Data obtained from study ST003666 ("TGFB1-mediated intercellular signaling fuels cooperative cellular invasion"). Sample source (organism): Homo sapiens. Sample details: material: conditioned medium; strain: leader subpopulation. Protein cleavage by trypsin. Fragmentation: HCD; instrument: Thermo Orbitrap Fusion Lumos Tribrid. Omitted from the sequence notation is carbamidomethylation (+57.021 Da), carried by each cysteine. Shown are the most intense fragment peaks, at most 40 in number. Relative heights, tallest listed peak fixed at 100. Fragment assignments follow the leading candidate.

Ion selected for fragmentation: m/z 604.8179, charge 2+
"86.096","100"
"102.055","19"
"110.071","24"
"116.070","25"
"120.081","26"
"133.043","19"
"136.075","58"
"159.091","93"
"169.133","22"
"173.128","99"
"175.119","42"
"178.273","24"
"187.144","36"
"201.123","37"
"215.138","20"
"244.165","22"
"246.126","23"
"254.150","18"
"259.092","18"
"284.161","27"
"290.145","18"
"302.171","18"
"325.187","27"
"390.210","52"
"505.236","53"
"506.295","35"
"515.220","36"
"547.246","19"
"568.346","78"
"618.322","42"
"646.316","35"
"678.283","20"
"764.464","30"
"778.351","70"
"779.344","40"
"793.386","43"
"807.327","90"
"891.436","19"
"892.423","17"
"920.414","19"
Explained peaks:
| m/z | ion |
|---|---|
| 86.096 | imm. L/I |
| 102.055 | imm. E |
| 120.081 | imm. F |
| 173.128 | a2 |
| 175.119 | y1 |
| 201.123 | b2 |
| 284.161 | b3-H2O |
| 290.145 | y2 |
| 302.171 | b3 |
| 547.246 | y4 |
| 646.316 | y5 |
| 793.386 | y6 |
ID: SITLFVQEDR picked at isotope +1 (good, 90%)
Monoisotopic mass: 1206.6245 Da
Explained intensity: 32%
Residues the ladder does not order: S1-I2, Q7-E8